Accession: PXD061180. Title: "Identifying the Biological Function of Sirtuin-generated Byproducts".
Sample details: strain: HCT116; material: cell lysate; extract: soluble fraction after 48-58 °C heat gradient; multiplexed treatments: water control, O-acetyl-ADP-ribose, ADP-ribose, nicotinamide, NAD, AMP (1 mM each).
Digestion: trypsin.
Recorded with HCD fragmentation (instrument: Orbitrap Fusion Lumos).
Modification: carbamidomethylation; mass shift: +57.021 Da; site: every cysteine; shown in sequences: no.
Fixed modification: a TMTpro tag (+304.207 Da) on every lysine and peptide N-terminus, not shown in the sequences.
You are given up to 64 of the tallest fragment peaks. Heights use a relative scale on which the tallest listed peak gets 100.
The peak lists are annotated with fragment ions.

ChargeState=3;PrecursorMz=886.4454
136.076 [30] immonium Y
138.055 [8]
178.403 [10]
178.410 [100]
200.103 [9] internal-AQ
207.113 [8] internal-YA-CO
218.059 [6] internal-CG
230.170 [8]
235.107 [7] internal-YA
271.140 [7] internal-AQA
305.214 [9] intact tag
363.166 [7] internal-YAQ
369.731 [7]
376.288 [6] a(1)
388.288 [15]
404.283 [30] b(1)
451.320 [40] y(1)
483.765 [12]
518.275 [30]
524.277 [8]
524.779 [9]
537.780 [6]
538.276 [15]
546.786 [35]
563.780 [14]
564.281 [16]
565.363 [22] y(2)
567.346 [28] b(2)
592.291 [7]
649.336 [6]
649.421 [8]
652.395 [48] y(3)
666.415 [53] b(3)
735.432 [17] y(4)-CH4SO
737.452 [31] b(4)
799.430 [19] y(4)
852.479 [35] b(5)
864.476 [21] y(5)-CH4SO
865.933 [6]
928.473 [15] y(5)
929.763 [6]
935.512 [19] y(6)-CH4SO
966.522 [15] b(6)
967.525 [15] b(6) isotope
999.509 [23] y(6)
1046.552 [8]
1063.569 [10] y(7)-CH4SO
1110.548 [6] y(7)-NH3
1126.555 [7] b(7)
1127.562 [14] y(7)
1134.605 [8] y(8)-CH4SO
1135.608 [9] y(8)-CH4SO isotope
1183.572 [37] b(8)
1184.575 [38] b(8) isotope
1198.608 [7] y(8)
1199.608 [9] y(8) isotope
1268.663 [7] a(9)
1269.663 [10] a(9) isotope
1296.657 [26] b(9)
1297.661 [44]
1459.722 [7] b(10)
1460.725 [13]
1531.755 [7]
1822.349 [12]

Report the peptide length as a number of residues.
It contains 18 residues.

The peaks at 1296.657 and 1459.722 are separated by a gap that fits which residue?
That is a gap of 163.065, so it matches tyrosine (Y) (residue mass 163.063).

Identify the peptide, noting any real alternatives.
VYVADNCGLYAQAEM[Oxidation]SNK
Confidence: 0.99
Runners-up: none close

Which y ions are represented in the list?
y1, y2, y3, y4, y5, y6, y7 and y8.

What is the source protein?
rRNA methyltransferase 3, mitochondrial (MRM3, Q9HC36), residues 284 to 301.

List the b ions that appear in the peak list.
b1, b2, b3, b4, b5, b6, b7, b8, b9 and b10.

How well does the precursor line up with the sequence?
The calculated m/z equals 886.4447; accordingly, the error equals +0.8 ppm.